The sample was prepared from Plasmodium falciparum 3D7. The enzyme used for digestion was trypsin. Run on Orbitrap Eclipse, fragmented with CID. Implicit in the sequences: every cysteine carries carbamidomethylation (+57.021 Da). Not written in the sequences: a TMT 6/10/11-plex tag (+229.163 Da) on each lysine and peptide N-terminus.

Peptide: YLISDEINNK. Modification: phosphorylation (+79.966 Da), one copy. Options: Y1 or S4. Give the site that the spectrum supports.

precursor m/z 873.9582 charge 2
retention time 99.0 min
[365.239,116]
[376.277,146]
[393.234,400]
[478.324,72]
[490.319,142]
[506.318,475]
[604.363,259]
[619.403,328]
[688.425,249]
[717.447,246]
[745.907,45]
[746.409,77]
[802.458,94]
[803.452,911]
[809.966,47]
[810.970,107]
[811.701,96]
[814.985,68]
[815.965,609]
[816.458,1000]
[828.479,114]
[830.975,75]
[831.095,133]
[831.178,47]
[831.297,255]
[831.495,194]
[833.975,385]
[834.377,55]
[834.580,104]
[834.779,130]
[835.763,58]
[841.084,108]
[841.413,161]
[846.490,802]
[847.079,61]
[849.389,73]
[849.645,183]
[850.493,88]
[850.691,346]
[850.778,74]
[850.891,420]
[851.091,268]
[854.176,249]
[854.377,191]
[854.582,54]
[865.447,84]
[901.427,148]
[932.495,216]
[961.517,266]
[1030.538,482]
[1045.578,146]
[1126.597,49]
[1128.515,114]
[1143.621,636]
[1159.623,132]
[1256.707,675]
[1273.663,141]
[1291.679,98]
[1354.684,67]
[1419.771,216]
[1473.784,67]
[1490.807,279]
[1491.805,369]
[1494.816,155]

b1 at 393.234, b2 at 506.318 and b3 at 619.403 can be explained by S4 but not by Y1. The modification is assigned to S4: YLIS[Phospho]DEINNK.

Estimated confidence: confident, 99%
Identified fragments: 803.45 [b5-H3PO4], 846.49 [y5], 1256.71 [y9-H3PO4], 1143.62 [y8-H3PO4], 1030.54 [y7-H3PO4], 506.32 [b2], 393.23 [b1], 619.40 [b3], 961.52 [y6], 604.36 [y3], 688.43 [b4-H3PO4], 717.45 [y4], 932.50 [b6-H3PO4], 901.43 [b5], 1045.58 [b7-H3PO4], 376.28 [y1], 490.32 [y2], 1273.66 [b9-H3PO4], 1159.62 [b8-H3PO4], 365.24 [a1], 828.48 [y5-H2O], 1128.52 [y7], 865.45 [precursor-NH3++], 478.32 [a2], 1354.68 [y9]